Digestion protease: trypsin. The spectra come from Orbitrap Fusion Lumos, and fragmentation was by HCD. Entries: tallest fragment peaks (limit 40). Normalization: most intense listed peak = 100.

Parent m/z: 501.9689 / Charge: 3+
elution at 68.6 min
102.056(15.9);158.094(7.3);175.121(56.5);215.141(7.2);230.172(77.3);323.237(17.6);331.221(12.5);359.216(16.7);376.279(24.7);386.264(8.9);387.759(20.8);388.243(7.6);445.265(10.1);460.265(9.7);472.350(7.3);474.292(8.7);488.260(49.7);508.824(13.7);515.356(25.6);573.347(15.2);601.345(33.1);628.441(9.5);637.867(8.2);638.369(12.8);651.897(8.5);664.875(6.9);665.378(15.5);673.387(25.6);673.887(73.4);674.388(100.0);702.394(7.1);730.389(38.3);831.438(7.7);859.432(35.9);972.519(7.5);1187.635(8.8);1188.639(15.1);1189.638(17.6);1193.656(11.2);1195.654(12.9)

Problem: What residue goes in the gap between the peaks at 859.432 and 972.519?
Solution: For a gap of 113.087, the match is leucine or isoleucine (L/I), with residue mass 113.084.

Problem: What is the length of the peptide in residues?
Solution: Residues: 8.

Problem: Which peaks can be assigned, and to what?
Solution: 230.172 is whole tag, 175.121 is y1, 488.260 is b2, 730.389 is b4, 859.432 is b5, 601.345 is b3, 515.356 is y2-NH3, 387.759 is y4^2+, 323.237 is y3^2+, 359.216 is b1, 102.056 is immonium E, 573.347 is y7^2+, 508.824 is y6^2+, 331.221 is a1, 460.265 is a2, 628.441 is y3-NH3, 831.438 is a5, 972.519 is b6, 158.094 is y1-NH3, 702.394 is a4

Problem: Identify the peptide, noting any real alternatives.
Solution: [TMT6plex]-EELEEIK[TMT6plex]R
Probability: 99%

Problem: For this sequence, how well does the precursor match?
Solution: We calculate m/z 501.9643, so the error is +9.2 ppm.